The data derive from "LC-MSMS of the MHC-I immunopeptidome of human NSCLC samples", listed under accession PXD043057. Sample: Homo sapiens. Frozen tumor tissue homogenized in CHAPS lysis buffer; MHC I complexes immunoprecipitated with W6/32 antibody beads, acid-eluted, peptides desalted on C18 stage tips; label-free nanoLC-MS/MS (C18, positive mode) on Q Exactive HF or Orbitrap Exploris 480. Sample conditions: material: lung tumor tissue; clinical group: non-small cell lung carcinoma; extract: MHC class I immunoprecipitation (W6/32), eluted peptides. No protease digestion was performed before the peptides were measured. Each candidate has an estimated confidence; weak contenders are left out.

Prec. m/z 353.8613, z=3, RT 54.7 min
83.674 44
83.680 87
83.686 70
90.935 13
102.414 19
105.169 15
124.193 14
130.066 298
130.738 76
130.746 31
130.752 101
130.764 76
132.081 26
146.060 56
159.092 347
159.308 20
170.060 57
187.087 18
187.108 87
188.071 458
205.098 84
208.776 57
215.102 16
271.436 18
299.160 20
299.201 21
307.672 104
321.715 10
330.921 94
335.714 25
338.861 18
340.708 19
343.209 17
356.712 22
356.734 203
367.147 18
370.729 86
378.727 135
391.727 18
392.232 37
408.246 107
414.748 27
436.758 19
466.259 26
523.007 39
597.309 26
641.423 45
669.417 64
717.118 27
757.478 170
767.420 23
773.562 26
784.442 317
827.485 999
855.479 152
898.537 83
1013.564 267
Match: DVRSRVAAW
Confidence: very high, 98%
Mods: none; Molecular formula: C46H74N16O13; Calculated mass: 1058.5621 Da; Mass error: -0.1 ppm; Matched intensity: 41%; Bond coverage: 4 of 8; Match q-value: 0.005; Source protein: Epidermal growth factor receptor kinase substrate 8 (EPS8, Q12929); Residues: 228-236; Precursor neutral mass: 1058.562 Da; Residues whose order the peaks leave open: D1-V2, R3-R5, V6-A7
Matched peaks: 159.092: imm. W, 187.087: y1-H2O, 187.108: a2, 205.098: y1, 215.102: b2, 299.160: b5-NH3++, 307.672: b5++, 343.209: a3, 597.309: b5-NH3, 767.420: b7-NH3, 784.442: b7, 827.485: a8, 855.479: b8